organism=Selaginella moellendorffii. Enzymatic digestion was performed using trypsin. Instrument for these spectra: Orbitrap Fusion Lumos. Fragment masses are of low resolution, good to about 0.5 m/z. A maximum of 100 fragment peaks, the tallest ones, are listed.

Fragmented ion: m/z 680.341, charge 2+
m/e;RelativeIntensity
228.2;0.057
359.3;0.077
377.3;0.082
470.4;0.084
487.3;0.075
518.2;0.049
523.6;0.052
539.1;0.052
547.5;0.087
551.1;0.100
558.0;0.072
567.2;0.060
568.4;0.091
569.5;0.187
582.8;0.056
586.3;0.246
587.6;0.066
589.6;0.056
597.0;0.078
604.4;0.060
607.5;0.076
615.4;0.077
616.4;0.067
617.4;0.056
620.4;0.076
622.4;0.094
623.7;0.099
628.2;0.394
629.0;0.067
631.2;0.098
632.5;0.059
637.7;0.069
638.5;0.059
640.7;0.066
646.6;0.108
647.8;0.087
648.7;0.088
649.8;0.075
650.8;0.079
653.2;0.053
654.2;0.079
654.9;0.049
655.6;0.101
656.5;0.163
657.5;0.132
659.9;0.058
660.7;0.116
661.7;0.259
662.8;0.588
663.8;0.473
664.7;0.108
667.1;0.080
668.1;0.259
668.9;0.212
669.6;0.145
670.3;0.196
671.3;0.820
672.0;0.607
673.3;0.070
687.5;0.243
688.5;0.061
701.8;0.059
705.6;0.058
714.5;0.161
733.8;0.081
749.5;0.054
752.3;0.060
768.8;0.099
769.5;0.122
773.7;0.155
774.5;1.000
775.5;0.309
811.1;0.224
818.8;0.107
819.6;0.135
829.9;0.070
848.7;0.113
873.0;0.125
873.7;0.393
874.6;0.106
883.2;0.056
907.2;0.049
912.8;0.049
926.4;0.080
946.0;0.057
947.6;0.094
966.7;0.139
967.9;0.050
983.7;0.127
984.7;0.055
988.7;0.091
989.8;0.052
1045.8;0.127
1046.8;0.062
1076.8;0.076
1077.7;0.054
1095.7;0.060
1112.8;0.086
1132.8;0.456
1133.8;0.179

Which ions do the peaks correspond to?
774.5: y7, 671.3: prec-H2O^2+, 1132.8: y11, 873.7: y8, 775.5: y7 isotope, 586.3: b6, 687.5: y6, 569.5: b6-NH3, 1133.8: y11 isotope, 656.5: b7-NH3, 1045.8: y10, 983.7: b10, 874.6: y8 isotope, 655.6: b7-H2O, 988.7: y9, 568.4: b6-H2O, 1112.8: b11, 470.4: b5-NH3, 377.3: y3, 359.3: y3-H2O, 487.3: b5, 1046.8: y10 isotope, 688.5: y6 isotope, 1095.7: b11-NH3, 228.2: b2, 984.7: b10 isotope, 989.8: y9 isotope

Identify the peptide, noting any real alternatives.
LNSGDVSPNVETK
How sure: confident

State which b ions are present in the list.
b2, b5, b6, b10 and b11.

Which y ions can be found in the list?
y3, y6, y7, y8, y9, y10 and y11.

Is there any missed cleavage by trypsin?
Zero missed sites.